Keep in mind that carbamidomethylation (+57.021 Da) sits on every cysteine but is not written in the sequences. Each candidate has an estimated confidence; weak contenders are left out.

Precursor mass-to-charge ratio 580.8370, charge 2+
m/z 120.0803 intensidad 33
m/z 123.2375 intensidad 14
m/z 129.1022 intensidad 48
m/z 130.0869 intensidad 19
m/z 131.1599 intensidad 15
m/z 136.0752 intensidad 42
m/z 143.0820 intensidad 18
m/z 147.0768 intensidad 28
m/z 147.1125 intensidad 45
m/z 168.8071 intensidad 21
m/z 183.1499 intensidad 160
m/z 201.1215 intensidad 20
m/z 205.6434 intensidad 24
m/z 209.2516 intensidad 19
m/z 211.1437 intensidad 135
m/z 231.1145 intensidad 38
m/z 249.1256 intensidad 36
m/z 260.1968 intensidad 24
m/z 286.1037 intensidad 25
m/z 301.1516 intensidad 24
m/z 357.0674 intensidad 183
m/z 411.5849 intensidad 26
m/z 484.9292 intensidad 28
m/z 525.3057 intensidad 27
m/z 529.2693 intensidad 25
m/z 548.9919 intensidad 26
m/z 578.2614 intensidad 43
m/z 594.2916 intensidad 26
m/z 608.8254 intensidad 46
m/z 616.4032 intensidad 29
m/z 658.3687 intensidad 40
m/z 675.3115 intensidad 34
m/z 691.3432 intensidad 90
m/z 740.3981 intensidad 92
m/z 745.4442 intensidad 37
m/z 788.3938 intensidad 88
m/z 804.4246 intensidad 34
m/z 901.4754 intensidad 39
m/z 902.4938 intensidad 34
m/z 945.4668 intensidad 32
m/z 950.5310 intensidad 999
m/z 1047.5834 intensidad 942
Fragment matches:
mz,ion
147.1125,y1 +K
260.1968,y2 +L
740.3981,y6
950.5310,y8 +PI
1047.5834,y9 +P
211.1437,b2 +IP
788.3938,b7
901.4754,b8 +I
129.1022,y1-18
130.0869,y1-17
183.1499,a2
675.3115,internal-PPIHDD
691.3432,internal-PIHDDI
Top hit: IPPIHDDILK [99%]
Formula: C54H89N13O15
Error: -0.6 ppm
Matched intensity: 73%
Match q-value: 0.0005
From protein: Fatty-acid amide hydrolase 2-B (LOC113492604, A0A7E5VCC2)
Taxon: Trichoplusia ni
Stretches of unproven order: P3-I4, H5-D7

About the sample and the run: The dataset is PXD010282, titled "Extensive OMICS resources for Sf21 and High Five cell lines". Organisms in this study: Spodoptera frugiperda and Trichoplusia ni. Experimental condition: strain: High Five; material: cells; extract: tryptic peptides, high pH reversed-phase prefractionated; method: MaxQuant Andromeda peak list, HCD FTMS. The enzyme used for digestion was trypsin. Note that fragments of known charge are reported as if singly charged.